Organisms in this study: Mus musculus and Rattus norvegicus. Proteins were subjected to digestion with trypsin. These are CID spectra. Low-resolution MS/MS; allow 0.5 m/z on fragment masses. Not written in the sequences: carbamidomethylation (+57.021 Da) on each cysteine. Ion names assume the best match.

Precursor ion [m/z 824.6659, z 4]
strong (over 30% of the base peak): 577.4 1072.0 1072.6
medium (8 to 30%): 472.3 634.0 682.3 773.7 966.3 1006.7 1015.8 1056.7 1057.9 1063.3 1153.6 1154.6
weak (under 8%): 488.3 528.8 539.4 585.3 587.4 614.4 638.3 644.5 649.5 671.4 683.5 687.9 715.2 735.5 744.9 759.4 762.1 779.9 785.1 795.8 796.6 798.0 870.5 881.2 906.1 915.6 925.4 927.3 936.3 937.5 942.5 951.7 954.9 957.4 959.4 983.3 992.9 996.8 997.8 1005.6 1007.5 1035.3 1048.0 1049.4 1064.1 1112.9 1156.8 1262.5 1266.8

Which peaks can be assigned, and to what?
472.3	y4
587.4	y5
773.7	y6
959.4	y8
1056.7	y9
1153.6	y10
577.4	y10++
1266.8	y11
634.0	y11++
1035.3	y18++
870.5	b8
915.6	b16++
966.3	b17++
1015.8	b18++
1072.0	b19++
1006.7	b18-H2O++
1063.3	b19-H2O++
1154.6	y10 iso1

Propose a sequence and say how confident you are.
ERDDLLAGIDEFLDQVTVLPPGEWDPSIR (99%)

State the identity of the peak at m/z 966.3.
The ion b17++ accounts for m/z 966.3: the first 17 residues (ERDDLLAGIDEFLDQVT), charge 2+.

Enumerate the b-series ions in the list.
b8, b16, b17, b18 and b19.

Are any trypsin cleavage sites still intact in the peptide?
Yes, 1; the enzyme did not cut after R2.

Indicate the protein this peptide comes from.
Electroneutral sodium bicarbonate exchanger 1 (Slc4a8, Q8JZR6, Mus musculus), residues 376 to 404 (other genes whose proteins hold it: 1).